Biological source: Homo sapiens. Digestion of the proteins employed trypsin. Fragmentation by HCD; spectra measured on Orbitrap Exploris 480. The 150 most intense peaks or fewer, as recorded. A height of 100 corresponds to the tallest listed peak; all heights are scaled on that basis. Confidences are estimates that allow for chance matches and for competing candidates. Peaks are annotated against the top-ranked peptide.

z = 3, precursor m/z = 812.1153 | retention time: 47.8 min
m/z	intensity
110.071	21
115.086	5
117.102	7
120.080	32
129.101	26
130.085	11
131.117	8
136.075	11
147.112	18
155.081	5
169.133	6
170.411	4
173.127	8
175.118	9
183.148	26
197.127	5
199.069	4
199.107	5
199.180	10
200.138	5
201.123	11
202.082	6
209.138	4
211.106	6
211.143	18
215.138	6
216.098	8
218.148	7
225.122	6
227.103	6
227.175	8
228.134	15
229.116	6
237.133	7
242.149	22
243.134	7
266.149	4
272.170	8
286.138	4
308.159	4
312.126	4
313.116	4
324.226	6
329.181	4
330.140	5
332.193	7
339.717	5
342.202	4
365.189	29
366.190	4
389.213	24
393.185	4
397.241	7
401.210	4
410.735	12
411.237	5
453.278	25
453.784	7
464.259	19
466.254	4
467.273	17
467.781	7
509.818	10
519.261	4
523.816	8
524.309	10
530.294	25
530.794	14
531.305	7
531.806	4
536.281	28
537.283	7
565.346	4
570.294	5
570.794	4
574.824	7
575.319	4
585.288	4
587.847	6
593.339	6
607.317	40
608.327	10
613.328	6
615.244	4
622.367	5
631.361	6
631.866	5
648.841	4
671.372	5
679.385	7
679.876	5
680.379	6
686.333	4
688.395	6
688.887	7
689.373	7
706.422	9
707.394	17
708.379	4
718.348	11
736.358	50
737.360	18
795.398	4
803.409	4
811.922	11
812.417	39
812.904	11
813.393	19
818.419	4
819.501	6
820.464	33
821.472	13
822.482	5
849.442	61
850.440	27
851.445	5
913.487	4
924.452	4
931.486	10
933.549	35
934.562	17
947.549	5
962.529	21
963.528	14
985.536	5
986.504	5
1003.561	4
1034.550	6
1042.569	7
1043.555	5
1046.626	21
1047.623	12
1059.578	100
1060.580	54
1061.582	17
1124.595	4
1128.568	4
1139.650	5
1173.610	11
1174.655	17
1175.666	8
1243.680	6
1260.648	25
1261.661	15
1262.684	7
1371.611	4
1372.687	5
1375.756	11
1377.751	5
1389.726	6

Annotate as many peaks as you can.
imm. H 110.071; imm. F 120.080; y1-H2O 129.101; y1-NH3 130.085; y1 147.112; int PL-CO 183.148; int II-CO 199.180; a2 200.138; y2-NH3 201.123; int SN 202.082; int HV-CO 209.138; b2-NH3 211.106; int PL 211.143; int LE-CO 215.138; int QS 216.098; y2 218.148; int LE-H2O 225.122; int II 227.175; b2 228.134; int DI 229.116; int HV 237.133; int LQ 242.149; int LE 243.134; int QSN-H2O 312.126; int PLL 324.226; int LQS 329.181; int QSN 330.140; y3 332.193; int DII 342.202; b3 365.189; b3 13C 366.190; y4 389.213; b7++ 410.735; b7++ 13C 411.237; b4 464.259; b8++ 467.273; y5-NH3 519.261; b9++ 523.816; y10++ 530.294; y10++ 13C 530.794; y5 536.281; y5 13C 537.283; b10++ 587.847; y6 607.317; b11-H2O++ 622.367; b11++ 631.361; b11++ 13C 631.866; int PLLEAF 671.372; b12-H2O++ 679.385; b12-NH3++ 679.876; b12-NH3++ 13C 680.379; y13-NH3++ 686.333; b12++ 688.395; b6-H2O 689.373; y7-H2O 718.348; y7 736.358; y7 13C 737.360; b7 820.464; b7 13C 821.472; b7 13C2 822.482; y8 849.442; y8 13C 850.440; y8 13C2 851.445; y17-NH3++ 913.487; b8 933.549; y9 962.529; y9 13C 963.528; y10-NH3 1042.569; b19-NH3++ 1043.555; b9 1046.626; b9 13C 1047.623; y10 1059.578; y10 13C 1060.580; y10 13C2 1061.582; y11 1173.610; y12 1260.648; y12 13C 1261.661; b12 1375.756

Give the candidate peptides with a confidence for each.
VQHVKDIILQSNPLLEAFGNAK - 0.99

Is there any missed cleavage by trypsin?
1 left uncut: after K5.